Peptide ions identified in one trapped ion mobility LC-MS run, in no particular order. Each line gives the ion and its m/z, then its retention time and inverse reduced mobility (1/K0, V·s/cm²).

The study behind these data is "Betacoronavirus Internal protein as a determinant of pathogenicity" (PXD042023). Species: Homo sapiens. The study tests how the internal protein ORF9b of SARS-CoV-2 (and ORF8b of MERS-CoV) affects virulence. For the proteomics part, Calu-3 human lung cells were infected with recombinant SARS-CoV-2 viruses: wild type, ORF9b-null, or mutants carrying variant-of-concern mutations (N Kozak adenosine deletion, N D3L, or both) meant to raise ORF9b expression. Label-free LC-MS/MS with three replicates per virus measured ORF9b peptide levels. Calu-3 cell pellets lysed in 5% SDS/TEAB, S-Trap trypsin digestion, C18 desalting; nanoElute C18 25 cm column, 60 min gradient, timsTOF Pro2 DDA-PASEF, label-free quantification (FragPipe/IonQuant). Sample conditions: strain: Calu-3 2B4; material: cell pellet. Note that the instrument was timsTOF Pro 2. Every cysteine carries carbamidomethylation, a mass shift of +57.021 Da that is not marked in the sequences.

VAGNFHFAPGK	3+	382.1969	21.1	0.761
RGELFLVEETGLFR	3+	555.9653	46.2	0.877
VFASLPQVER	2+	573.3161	33.4	0.903
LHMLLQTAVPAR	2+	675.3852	32.0	0.962
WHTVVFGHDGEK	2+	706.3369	19.9	0.992
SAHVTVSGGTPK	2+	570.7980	9.5	0.873
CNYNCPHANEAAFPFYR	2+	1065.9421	33.4	1.159
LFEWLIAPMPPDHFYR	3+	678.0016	51.7	0.863
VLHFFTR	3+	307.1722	25.8	0.698
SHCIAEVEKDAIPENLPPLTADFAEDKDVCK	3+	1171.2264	41.3	1.158
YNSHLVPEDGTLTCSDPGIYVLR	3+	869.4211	41.7	0.987
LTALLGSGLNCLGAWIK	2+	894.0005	52.4	1.120
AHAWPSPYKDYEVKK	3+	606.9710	20.0	0.853
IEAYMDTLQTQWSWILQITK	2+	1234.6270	57.3	1.296
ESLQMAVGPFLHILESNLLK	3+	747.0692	56.9	0.913
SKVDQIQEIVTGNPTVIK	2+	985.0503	37.8	1.171
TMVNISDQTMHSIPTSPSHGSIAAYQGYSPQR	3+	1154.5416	36.9	1.144